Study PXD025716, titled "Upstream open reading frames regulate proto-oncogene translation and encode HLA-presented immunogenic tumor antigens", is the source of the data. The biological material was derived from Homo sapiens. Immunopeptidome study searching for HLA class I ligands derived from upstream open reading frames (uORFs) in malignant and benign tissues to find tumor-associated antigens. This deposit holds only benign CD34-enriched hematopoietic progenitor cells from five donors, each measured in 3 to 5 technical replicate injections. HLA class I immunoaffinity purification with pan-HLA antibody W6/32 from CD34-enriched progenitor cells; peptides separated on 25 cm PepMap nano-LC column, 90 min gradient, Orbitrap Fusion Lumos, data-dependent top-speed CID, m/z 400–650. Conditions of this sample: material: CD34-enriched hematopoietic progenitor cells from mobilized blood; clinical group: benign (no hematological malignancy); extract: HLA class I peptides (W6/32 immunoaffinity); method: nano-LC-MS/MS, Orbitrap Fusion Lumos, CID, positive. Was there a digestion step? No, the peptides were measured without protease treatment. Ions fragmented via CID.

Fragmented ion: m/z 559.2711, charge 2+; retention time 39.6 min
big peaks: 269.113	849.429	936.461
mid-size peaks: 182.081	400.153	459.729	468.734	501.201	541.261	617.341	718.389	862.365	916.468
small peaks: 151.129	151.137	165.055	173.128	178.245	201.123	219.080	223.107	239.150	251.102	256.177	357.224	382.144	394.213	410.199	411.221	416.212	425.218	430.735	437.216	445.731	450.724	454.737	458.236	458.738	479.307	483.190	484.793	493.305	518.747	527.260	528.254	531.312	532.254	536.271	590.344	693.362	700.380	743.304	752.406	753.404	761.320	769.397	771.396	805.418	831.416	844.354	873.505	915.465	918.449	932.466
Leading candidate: VRTPYTMSY
P(correct): 99%
Close rivals: none close
Mods: none
Chemical formula: C50H76N12O15S
Mass error: +0.2 ppm
Share of listed intensity explained: 75%
Bond coverage: 6 of 8
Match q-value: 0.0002
Organism: Homo sapiens
Order not shown by the fragments: V1-R2, P4-Y5
What each peak is:
- 182.081: y1
- 269.113: y2
- 400.153: y3
- 501.201: y4
- 761.320: y6
- 862.365: y7
- 256.177: b2
- 357.224: b3
- 617.341: b5
- 718.389: b6
- 849.429: b7
- 425.218: b7++
- 936.461: b8
- 468.734: b8++
- 251.102: y2-H2O
- 382.144: y3-H2O
- 483.190: y4-H2O
- 743.304: y6-H2O
- 844.354: y7-H2O
- 239.150: b2-NH3
- 700.380: b6-H2O
- 831.416: b7-H2O
- 416.212: b7-H2O++
- 918.449: b8-H2O
- 459.729: b8-H2O++
- 219.080: internal MS